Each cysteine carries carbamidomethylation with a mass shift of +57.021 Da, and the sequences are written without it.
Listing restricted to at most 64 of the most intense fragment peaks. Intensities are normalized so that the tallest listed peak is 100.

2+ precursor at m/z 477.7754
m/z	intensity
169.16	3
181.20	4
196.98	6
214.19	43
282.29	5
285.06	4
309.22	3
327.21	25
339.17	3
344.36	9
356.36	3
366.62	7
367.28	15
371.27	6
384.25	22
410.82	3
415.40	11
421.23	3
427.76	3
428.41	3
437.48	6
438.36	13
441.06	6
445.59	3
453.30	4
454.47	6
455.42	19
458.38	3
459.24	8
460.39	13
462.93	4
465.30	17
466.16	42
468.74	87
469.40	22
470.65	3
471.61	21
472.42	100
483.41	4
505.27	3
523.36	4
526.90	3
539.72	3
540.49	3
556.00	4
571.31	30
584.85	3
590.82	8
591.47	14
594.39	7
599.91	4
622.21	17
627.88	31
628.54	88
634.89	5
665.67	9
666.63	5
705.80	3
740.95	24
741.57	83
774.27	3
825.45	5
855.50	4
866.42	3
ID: VNLGVGAYR(+6)
Est. probability: 99%
Alternatives: none found
Monoisotopic mass: 953.5390 Da | Precursor mass error: -2.9 ppm | Intensity explained: 62% | Bond coverage: 8 of 8 | Protein: Aspartate aminotransferase, cytoplasmic (Got1, P05201) | Location: 34-42 | Taxon: Mus musculus | Order taken from the database: none
Peak assignments:
472.42 y4+
628.54 y6+
468.74 p-H2O++
741.57 y7+
214.19 b2+
571.31 y5+
327.21 b3+
384.25 b4+
455.42 a5+ or y4-NH3+
465.30 b5-H2O+
367.28 b4-NH3+
415.40 y3+
344.36 y2+
594.39 b7-NH3+
483.41 b5+
855.50 y8+
181.20 y1+
523.36 b6-NH3+
309.22 b3-H2O+

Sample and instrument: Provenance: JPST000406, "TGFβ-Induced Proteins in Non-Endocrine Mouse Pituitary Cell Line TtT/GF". The sample derives from Mus musculus. The sample: strain: TtT/GF; material: cultured cells; silac mix: vehicle (light) and TGFβ (heavy); fraction: fraction 22. Protease for the digest: trypsin. MS used: LTQ Orbitrap. Fragment m/z values are accurate only to about 0.5.